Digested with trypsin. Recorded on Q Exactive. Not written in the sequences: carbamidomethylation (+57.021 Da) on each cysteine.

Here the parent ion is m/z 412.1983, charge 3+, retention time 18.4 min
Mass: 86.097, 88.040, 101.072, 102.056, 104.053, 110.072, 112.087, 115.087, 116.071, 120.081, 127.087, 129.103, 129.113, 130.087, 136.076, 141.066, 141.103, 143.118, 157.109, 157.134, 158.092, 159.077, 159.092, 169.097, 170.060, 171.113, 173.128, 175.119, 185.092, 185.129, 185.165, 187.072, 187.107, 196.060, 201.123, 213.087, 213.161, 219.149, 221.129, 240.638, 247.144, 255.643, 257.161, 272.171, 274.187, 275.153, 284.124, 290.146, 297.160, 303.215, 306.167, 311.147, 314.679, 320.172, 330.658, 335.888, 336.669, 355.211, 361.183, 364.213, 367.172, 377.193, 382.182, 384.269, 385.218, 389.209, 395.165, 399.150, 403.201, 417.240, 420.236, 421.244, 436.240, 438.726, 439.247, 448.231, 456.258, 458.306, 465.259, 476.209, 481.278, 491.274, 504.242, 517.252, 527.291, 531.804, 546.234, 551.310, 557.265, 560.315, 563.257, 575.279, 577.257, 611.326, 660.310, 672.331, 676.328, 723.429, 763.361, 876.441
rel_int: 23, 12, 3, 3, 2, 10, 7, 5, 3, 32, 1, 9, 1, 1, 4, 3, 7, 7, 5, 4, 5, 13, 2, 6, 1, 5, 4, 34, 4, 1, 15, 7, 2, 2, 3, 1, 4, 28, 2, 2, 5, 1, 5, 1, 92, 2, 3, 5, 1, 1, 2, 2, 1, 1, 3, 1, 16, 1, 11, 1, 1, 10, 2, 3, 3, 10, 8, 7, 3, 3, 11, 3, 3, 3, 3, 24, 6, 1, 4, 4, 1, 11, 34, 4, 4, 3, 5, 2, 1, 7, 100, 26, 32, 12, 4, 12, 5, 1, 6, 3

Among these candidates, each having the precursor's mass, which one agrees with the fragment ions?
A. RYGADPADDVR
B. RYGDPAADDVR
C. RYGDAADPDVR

A, i.e. RYGADPADDVR.

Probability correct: 99%
Peaks accounted for: D immonium (88.040); R-NH3 immonium (112.087); a1 (129.113); Y immonium (136.076); int. PA-CO (141.103); y1-H2O (157.109); y1-NH3 (158.092); int. AD-CO (159.077); int. PA (169.097); y1 (175.119); int. DP-CO (185.092); int. AD (187.072); int. DP (213.087); y2-NH3 (257.161); y2 (274.187); int. ADP (284.124); b2 (320.172); b6 2+ (330.658); y6 2+ (336.669); b3 (377.193); int. DPAD (399.150); a4 (420.236); b4 (448.231); y4 (504.242); b5-NH3 (546.234); y5-H2O (557.265); b5 (563.257); y5 (575.279); b6 (660.310); y6 (672.331)